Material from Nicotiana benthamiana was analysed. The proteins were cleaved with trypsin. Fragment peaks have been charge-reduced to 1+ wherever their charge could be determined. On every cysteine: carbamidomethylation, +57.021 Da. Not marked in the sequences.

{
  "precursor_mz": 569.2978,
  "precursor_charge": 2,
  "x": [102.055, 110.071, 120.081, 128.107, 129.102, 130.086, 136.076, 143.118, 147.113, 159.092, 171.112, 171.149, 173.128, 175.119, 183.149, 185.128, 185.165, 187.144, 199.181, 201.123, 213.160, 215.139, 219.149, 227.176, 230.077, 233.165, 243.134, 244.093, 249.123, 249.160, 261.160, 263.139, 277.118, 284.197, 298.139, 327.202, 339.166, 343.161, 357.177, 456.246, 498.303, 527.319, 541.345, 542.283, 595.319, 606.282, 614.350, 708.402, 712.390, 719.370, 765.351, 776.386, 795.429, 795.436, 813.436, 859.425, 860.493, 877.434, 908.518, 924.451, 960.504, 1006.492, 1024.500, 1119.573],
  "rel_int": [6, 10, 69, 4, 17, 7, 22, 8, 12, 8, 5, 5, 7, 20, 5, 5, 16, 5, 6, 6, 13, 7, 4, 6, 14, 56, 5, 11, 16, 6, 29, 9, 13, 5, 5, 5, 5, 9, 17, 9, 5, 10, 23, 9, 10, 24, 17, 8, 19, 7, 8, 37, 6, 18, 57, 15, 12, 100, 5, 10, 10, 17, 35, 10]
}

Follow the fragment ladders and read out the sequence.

Charge 2+ and m/z 569.2978 put the neutral mass of the precursor at 1136.581 Da.

y series read C-terminus first; origin at water plus a proton (19.018):
y1 175.119: +156.101 = R
y(n) 606.282: +431.163 = an open gap
y(n) 719.370: +113.088 = L/I
y(n) 776.386: +57.016 = G
y(n) 877.434: +101.048 = T
y(n) 1024.500: +147.066 = F
From the last y ion to the whole peptide (MH+): 113.09 = L/I

That gives LFTGL<431.163>R; these steps do not settle the rest. L is written for L/I.

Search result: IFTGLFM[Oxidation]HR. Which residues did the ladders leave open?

Gap 431.163 -> FM[Oxidation]H (431.163)
Its calculated mass is 1136.580 Da, and the precursor gives 1136.581.

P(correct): 99%
Assignments: 110.07 (imm H), 120.08 (imm F), 143.12 (int GL-CO), 171.11 (int GL), 175.12 (y1), 233.17 (a2), 249.12 (int FT), 261.16 (b2), 542.28 (y4-CH4SO), 606.28 (y4), 712.39 (y6-CH4SO), 719.37 (y5), 776.39 (y6), 813.44 (y7-CH4SO), 859.43 (y7-H2O), 877.43 (y7), 960.50 (y8-CH4SO), 1006.49 (y8-H2O), 1024.50 (y8)